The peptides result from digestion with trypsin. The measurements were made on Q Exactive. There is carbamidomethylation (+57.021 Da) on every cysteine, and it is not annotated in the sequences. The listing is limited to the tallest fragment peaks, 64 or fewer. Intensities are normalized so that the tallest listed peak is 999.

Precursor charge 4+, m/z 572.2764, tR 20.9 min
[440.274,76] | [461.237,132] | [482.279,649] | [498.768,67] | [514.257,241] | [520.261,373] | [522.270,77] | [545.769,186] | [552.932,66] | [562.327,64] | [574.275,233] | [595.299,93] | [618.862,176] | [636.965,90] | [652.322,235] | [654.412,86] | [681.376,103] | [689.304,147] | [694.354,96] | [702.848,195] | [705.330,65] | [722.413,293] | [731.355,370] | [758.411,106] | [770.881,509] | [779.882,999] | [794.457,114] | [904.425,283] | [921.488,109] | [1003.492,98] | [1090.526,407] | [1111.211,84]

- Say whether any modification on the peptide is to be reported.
  No, none to report.

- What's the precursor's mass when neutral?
  Computed: 2285.076 Da. Method: (m/z − 1.00728) × 4.

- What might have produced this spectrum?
  DQVEAANPGTNVSVSKDHFDR (very strong, 99%)

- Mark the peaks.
    779.882 y14++
  770.881 y14-H2O++
  1090.526 y9
  520.261 y14+++
  731.355 y13++
  904.425 y7
  652.322 y11++
  574.275 y4
  702.848 y12++
  545.769 y9++
  689.304 y5
  1003.492 y8
  595.299 y10++

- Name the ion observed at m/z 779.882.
  The ion at m/z 779.882 is y14++, corresponding to the last 14 residues (PGTNVSVSKDHFDR), charge 2+.

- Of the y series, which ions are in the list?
  y4, y5, y7, y8, y9, y10, y11, y12, y13 and y14.

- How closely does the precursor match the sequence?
  Theory gives m/z 572.2741; the error is then +4.0 ppm.

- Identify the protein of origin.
  AT5g35440/MOK9_2 (NOT10, Q93ZI7), residues 104 to 124; it is shared, with other genes numbering 4.